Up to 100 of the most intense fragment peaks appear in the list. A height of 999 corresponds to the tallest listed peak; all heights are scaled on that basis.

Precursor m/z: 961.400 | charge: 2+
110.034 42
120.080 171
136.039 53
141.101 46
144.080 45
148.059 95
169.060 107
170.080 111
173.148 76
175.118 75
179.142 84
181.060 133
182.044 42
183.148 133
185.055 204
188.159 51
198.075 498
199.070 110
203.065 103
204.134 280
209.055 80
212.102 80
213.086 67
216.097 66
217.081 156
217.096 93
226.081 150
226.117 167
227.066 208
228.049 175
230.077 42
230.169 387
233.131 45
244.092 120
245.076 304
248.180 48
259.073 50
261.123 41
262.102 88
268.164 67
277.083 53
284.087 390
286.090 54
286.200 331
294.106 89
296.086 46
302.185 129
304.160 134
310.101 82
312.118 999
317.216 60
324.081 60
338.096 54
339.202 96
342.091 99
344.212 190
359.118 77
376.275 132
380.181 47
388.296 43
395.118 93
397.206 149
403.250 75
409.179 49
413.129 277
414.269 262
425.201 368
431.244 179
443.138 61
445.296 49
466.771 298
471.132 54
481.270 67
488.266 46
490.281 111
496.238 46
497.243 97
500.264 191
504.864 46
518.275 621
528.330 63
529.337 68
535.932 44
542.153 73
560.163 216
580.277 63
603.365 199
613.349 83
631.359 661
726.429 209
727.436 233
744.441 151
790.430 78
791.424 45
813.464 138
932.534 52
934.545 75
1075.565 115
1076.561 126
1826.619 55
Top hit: (+229.16)-NSSLLS(+79.97)FDNEDENE, 99%
Modified residues: a TMT 6/10/11-plex tag on the N-terminus and phosphorylation on S6
Formula: C73[13C]4H118N18[15N]O36P
Calculated mass: 1920.7829 Da
Backbone bonds with an ion: 7 of 13
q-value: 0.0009
Protein: Uncharacterized protein KIAA1143 (KIAA1143, Q96AT1)
Protein positions: 141-154
Species: Homo sapiens
Measured neutral mass: 1920.785 Da
Peaks accounted for: 120.080 imm(F) | 148.059 y1 | 230.169 tag ion | 244.092 y2-H2O | 245.076 y2-NH3 | 262.102 y2 | 344.212 b1 | 359.118 DNE internal | 403.250 a2 | 431.244 b2 | 490.281 a3 | 500.264 b3-H2O | 518.275 b3 | 603.365 a4 | 613.349 b4-H2O | 631.359 b4 | 726.429 b5-H2O | 744.441 b5 | 813.464 b6-H3PO4 | 1075.565 b8-H3PO4 | 1076.561 b8-H3PO4 isotope

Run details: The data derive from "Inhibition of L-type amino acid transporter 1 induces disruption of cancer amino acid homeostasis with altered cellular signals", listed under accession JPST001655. Biological source: Homo sapiens. Protein cleavage by trypsin. For these measurements the instrument was Q Exactive.